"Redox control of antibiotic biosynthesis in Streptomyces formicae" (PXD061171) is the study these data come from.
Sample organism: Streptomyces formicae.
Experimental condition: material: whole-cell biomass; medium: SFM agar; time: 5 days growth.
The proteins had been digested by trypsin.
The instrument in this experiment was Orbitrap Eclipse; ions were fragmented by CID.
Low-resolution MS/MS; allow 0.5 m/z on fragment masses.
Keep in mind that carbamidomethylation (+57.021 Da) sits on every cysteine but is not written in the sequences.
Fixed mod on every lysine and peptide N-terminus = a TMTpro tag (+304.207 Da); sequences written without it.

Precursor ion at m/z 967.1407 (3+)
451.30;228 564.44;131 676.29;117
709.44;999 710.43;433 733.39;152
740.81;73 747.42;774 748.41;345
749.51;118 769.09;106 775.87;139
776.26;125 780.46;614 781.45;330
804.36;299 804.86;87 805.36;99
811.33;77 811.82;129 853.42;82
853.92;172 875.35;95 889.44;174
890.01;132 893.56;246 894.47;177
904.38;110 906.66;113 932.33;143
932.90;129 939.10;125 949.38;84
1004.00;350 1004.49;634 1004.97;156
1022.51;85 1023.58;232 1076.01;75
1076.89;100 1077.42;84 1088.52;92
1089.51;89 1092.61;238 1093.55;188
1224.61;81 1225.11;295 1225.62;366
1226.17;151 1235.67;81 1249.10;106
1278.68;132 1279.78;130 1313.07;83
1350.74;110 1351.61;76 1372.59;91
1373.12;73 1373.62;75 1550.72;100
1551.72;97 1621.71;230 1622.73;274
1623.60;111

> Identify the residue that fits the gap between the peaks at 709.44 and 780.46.
Gap of 71.02 observed, consistent with residue mass 71.04 for alanine (A).

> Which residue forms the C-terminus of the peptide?
R = arginine.

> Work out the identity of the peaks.
709.44 (y6); 780.46 (y7 +A); 893.56 (y8 +I); 1092.61 (y10 +QA); 1278.68 (y11 +W); 906.66 (y16++); 1076.89 (y19++ +PED); 804.36 (y21+++ +WA); 747.42 (b4); 1088.52 (b7 +PED); 1235.67 (b8 +F); 1350.74 (b9 +D); 1550.72 (b11 +EA); 1621.71 (b12 +A); 811.33 (b12++); 904.38 (b13++ +W); 1004.00 (b15++ +QA); 1313.07 (b21++); 775.87 (b11++ or y14++); 710.43 (y6 isotope); 748.41 (b4 isotope); 781.45 (y7 isotope); 894.47 (y8 isotope); 1093.55 (y10 isotope); 1279.78 (y11 isotope); 1351.61 (b9 isotope); 1551.72 (b11 isotope); 1622.73 (b12 isotope)

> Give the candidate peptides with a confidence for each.
1. ANWAPEDFDEAAWQAIAPHAQTR - confident, 99%